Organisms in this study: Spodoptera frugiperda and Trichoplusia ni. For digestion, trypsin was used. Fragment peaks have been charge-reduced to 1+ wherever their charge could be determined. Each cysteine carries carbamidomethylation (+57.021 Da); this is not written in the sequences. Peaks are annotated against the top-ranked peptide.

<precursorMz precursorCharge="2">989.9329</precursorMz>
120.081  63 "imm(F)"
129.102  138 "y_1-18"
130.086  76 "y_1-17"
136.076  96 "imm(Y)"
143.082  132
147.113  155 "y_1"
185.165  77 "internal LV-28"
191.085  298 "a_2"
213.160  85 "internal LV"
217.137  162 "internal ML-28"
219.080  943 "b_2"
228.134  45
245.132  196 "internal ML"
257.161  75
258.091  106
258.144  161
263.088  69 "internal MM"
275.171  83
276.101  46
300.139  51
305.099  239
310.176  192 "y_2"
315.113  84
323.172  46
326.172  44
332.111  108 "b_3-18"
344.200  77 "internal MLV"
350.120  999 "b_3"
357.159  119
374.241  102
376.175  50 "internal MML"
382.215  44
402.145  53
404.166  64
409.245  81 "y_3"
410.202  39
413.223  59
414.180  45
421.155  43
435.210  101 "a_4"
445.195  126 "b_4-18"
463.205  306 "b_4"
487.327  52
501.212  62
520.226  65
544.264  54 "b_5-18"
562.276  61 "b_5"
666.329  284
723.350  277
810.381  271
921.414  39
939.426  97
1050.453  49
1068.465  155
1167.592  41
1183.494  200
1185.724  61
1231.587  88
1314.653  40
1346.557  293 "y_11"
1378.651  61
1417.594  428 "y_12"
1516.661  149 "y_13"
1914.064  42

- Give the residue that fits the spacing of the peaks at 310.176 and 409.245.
  Observed 99.069, residue mass 99.068, matched to valine (V).

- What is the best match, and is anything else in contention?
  {"SMMLVAFDEESGP[+15.9949]CVYK": "95%", "SMM[+15.9949]LVAFDEESGPCVYK": "5%"}
These differ only in where the modification sits.